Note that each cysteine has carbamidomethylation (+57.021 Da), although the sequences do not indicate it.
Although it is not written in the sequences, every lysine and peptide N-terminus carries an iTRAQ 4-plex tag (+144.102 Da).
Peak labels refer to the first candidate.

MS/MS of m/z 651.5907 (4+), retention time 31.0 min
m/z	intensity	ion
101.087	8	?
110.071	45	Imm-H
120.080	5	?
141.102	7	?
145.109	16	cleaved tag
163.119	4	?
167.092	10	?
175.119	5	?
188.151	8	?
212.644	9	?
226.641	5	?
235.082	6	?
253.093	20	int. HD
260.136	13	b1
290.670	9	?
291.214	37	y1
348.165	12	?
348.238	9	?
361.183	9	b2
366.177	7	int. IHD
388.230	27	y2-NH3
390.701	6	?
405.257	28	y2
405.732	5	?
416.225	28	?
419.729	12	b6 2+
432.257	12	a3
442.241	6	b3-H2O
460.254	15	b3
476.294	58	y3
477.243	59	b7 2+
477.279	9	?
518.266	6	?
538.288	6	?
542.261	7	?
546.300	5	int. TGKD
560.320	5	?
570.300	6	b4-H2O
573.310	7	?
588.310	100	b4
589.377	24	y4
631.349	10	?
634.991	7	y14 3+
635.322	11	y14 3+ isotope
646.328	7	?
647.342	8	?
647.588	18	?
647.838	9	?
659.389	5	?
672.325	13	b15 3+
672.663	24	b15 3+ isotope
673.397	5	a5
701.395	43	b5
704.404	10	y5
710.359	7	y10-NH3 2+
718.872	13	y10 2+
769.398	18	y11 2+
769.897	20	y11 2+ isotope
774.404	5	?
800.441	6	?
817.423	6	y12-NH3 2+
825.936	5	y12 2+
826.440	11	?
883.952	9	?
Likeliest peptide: DTVQIHDITGKDCQDIANK [99%]
Molecular formula: C101[13C]9H183N30[15N]3O37S | Calculated mass: 2602.3386 Da | Precursor mass error: -1.9 ppm | Share of listed intensity explained: 72% | Cleavages seen: 14 of 18 | From protein: Fibrinogen gamma chain (FGG, P02679) | Taxon: Homo sapiens | Stretches of unproven order: G10-Q14

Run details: Species: Homo sapiens. Sample conditions: material: brain vessel tissue; groups in itraq mix: control and three intracranial aneurysm subgroups (pooled). The proteins underwent trypsin digestion. These are HCD spectra acquired on LTQ Orbitrap.